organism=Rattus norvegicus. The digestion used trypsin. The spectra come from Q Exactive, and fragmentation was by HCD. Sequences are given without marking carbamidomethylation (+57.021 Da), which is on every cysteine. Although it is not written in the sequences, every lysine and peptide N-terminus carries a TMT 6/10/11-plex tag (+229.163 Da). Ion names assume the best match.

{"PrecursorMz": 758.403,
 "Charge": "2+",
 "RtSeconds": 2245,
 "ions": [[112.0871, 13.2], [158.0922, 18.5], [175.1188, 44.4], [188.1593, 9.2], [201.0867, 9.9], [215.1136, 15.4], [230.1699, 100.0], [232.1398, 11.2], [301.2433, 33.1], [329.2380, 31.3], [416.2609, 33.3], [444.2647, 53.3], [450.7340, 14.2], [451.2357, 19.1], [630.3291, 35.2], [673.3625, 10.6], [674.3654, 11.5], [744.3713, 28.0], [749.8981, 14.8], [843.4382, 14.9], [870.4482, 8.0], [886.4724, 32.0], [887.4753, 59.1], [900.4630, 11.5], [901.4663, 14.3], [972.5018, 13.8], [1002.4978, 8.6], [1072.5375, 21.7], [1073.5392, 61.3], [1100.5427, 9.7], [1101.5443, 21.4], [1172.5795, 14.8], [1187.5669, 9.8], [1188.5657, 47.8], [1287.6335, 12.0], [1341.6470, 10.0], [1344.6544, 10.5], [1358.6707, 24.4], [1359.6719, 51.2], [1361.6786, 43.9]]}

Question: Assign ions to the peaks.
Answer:
230.1699,whole tag
444.2647,b2
175.1188,y1
630.3291,b4
416.2609,y4
301.2433,a1
886.4724,y9
329.2380,b1
744.3713,b5
1072.5375,y11
158.0922,y1-NH3
215.1136,y2-NH3
843.4382,b6
112.0871,imm. R-NH3
900.4630,b7
232.1398,y2
673.3625,y7
201.0867,int AE
1187.5669,y12
1100.5427,b9

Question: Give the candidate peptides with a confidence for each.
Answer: VN[+0.9840]ADNVGAEALGR, probability 0.99

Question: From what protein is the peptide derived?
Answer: Hemoglobin subunit beta-2 (P11517), residues 19 to 31.

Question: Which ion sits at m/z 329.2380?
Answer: m/z 329.2380 is identified as b1, representing the first residue (V), charge 1+.

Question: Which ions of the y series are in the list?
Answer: y1, y2, y4, y7, y9, y11 and y12.

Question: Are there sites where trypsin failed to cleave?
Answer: No missed sites.